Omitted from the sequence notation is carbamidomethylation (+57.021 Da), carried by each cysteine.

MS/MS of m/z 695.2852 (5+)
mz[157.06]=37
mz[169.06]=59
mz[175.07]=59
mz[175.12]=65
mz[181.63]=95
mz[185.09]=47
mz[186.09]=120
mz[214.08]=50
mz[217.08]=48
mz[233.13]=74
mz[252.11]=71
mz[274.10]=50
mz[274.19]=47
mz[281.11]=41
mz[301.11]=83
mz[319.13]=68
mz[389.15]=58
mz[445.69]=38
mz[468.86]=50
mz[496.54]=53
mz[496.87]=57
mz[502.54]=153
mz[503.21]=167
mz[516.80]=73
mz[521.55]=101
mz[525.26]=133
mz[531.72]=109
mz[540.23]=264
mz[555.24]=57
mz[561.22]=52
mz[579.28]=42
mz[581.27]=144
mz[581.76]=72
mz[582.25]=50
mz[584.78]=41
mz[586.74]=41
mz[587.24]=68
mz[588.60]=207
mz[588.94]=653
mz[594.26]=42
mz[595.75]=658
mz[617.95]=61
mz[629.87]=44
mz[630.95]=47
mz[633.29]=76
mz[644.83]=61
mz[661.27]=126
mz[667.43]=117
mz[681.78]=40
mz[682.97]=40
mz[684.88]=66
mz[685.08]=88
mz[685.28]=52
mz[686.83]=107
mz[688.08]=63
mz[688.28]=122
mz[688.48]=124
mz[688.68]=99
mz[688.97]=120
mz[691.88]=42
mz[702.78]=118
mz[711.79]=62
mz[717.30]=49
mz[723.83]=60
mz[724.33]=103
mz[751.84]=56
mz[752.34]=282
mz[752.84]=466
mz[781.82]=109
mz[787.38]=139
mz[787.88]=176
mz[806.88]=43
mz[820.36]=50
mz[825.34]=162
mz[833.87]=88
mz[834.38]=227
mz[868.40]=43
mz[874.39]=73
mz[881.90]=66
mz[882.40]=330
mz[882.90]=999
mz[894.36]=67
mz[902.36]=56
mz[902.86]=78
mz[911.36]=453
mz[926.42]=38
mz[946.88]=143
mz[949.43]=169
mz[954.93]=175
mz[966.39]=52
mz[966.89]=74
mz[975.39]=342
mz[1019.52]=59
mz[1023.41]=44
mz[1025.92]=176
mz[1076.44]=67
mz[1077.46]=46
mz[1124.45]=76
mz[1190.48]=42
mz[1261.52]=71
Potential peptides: {"NHGDHSELDGQMTTGAGDSEATHTENTECNEK": "99%"}
Modifications: only the fixed ones
Formula: C134H206N44O61S2
Monoisotopic mass: 3471.3811 Da
Explained intensity: 34%
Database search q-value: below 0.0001
Neutral mass: 3471.390 Da
Interpreted peaks: 894.36: y7, 1023.41: y8, 1124.45: y9, 1261.52: y10, 681.78: y11 2+, 717.30: y12 2+, 781.82: y13 2+, 521.55: y13 3+, 825.34: y14 2+, 911.36: y16 2+, 946.88: y17 2+, 975.39: y18 2+, 1025.92: y19 2+, 1076.44: y20 2+, 252.11: b2, 561.22: b5, 281.11: b5 2+, 389.15: b7 2+, 445.69: b8 2+, 503.21: b9 2+, 531.72: b10 2+, 1190.48: b11, 595.75: b11 2+, 661.27: b12 2+, 711.79: b13 2+, 902.36: y16-H2O 2+, 902.86: y16-NH3 2+, 966.39: y18-H2O 2+, 966.89: y18-NH3 2+, 586.74: b11-H2O 2+, 587.24: b11-NH3 2+, 702.78: b13-H2O 2+, 691.88: prec-NH3 5+, 186.09: int(GAG), 301.11: int(DGQ)

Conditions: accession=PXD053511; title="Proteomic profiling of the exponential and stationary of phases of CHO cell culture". Organism of origin: Cricetulus griseus. Sample details: strain: CHO-K1GS (non-antibody producing); material: cell pellet; medium: CD FortiCHO with 4 mM L-glutamine; treatment: cycloheximide before harvest; dose: 100 µg/ml for 5 min; time: 96 h (exponential phase). Proteolysis was carried out with trypsin. Recorded with HCD fragmentation (instrument: Orbitrap Eclipse).